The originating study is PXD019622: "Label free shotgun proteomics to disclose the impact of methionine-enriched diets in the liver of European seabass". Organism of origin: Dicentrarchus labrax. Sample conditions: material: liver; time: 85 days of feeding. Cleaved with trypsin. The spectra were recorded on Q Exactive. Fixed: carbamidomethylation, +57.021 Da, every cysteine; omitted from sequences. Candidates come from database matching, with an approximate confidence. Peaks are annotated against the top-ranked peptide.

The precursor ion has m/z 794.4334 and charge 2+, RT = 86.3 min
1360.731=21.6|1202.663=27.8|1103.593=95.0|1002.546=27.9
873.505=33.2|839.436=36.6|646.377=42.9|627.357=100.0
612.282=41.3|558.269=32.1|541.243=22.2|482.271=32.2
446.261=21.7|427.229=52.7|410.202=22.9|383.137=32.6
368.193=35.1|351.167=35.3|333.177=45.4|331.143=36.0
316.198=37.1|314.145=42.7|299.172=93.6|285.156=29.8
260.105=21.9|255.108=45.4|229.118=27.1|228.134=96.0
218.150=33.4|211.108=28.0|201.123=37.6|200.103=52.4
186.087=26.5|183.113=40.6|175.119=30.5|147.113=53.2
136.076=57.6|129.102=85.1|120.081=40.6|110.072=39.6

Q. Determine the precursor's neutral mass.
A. M = (m/z − 1.00728) × 2 = 1586.852 Da.

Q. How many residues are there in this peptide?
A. Number of residues: 15.

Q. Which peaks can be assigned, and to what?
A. 147.113 -> y(1) +K, 218.150 -> y(2) +A, 333.177 -> y(3) +D, 446.261 -> y(4) +I, 646.377 -> y(6) +SL, 873.505 -> y(8) +NL, 1002.546 -> y(9) +E, 1103.593 -> y(10) +T, 1202.663 -> y(11) +V, 1360.731 -> y(13) +GT, 228.134 -> b(2) +IN, 285.156 -> b(3) +G, 129.102 -> y(1)-H2O, 201.123 -> y(2)-NH3, 211.108 -> b(2)-NH3, 368.193 -> b(4)-H2O

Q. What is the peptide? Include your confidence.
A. INGTVTENLSLIDAK (99%)

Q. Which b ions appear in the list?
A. b2 and b3.